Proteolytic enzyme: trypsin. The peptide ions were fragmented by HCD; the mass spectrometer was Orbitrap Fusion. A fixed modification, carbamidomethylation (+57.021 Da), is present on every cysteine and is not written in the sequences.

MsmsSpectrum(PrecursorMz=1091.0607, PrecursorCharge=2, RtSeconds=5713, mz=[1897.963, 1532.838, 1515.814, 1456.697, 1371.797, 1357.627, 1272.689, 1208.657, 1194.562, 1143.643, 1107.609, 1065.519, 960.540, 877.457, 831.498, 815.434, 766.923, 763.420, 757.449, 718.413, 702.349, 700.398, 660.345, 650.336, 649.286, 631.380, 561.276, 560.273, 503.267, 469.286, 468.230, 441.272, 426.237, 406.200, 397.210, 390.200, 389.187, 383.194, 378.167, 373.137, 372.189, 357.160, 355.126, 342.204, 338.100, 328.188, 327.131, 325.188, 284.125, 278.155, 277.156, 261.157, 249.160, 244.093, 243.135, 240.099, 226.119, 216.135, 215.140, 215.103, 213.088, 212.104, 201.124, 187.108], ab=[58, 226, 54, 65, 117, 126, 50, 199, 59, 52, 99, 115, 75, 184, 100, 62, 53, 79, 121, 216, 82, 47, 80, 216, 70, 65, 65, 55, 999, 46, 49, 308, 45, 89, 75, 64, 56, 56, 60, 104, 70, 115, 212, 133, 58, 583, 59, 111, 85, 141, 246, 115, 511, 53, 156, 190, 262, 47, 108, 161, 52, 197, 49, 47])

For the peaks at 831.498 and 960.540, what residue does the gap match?
The spacing comes out at 129.042. That corresponds to glutamate (E), residue mass 129.043.

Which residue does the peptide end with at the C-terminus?
Lysine, i.e. K.

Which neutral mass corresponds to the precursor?
It comes to 2180.107 Da, via (m/z − 1.00728) × 2.

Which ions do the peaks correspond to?
y2 +NK: 261.16
y3 +E: 390.20
y5 +KL: 631.38
y6 +S: 718.41
y7 +I: 831.50
y8 +E: 960.54
y9 +F: 1107.61
y10 +T: 1208.66
y13 +PNI: 1532.84
y13 2+: 766.92
b2 +YI: 277.16
b3 +E: 406.20
b5 +QD: 649.29
y3-H2O: 372.19
y6-H2O: 700.40
y13-NH3: 1515.81
y14-H2O 2+: 815.43
a2: 249.16
int PNI: 325.19
int DPN: 327.13
int EQD-H2O: 355.13
int EQD: 373.14
int TFE: 378.17
int PNIT: 426.24
int PNITFE: 702.35

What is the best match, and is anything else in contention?
YIEQDPNITFEISKLENK (99%)

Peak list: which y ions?
y2, y3, y5, y6, y7, y8, y9, y10 and y13.